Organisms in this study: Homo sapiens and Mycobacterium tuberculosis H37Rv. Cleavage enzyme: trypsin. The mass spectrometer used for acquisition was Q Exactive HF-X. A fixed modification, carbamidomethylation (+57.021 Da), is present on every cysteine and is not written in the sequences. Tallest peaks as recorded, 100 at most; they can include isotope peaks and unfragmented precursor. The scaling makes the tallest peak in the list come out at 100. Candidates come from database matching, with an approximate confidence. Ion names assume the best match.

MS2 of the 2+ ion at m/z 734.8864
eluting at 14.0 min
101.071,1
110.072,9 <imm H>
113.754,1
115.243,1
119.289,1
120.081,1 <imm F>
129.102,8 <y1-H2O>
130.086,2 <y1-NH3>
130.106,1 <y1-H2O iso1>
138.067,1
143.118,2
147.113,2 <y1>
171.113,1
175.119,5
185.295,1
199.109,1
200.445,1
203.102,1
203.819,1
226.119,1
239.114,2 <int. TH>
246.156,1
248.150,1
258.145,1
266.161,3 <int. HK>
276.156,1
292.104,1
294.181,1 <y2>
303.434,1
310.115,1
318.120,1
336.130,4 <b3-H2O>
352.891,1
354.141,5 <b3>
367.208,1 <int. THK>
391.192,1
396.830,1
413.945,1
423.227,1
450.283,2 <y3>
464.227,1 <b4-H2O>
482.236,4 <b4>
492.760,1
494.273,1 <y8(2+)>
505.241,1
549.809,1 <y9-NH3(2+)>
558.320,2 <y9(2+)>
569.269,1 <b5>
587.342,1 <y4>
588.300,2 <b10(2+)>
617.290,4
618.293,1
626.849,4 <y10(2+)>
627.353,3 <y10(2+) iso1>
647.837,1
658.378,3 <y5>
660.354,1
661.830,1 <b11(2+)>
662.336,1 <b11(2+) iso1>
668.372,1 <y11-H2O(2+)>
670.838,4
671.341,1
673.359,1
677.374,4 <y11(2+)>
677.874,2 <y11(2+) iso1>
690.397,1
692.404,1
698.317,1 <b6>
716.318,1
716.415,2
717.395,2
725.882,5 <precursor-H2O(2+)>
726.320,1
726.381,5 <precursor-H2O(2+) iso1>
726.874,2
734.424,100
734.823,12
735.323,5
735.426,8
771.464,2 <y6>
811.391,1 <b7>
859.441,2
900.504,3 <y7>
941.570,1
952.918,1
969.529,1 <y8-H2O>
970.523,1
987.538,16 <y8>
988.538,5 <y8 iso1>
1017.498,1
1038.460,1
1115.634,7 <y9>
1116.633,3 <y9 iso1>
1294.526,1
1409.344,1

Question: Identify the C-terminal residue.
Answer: Lysine, written K.

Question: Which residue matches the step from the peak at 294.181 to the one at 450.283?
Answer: A gap of 156.102 fits arginine (R), residue mass 156.101.

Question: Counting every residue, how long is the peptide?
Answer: Its length is 12 residues.

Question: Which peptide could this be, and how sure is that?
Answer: DTHKSEIAHRFK (prob. 0.99)

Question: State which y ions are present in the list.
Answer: y1, y2, y3, y4, y5, y6, y7, y8, y9, y10 and y11.